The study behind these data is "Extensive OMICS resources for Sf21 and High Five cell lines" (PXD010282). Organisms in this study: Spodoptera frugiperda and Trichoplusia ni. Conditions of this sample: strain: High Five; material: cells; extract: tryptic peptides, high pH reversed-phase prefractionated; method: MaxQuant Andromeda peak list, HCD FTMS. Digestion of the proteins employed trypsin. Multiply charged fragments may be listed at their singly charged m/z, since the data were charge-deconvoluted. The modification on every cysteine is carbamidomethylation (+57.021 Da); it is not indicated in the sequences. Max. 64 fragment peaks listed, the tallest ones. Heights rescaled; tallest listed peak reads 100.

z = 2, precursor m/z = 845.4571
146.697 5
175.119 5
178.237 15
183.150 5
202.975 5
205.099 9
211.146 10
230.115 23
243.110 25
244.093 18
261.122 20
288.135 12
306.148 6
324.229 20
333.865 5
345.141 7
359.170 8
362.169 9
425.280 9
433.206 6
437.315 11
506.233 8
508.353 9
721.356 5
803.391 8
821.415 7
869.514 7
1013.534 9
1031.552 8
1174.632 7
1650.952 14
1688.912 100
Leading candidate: GFTAETLTPLILATQN
Chance of being right: 0.99
Formula: C76H124N18O25; Precursor mass error: +0.7 ppm; Explained intensity: 52%; Bonds covered: 8 of 15; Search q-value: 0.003; Protein: Electron transfer flavoprotein subunit alpha (LOC113501681, A0A7E5WDD3); Location: 85-100; Taxon: Trichoplusia ni; Observed mass: 1688.900 Da
Fragment assignments: 205.10 is b2, 243.11 is y2-H2O, 244.09 is y2-NH3, 261.12 is y2, 288.14 is b3-H2O, 306.15 is b3, 324.23 is internal PLI, 345.14 is y3-NH3, 359.17 is b4-H2O, 362.17 is y3, 425.28 is internal LTPL, 433.21 is y4, 437.32 is internal PLIL, 506.23 is b5, 508.35 is internal PLILA, 803.39 is b8-H2O, 821.42 is b8, 869.51 is y8, 1013.53 is b10-H2O, 1031.55 is b10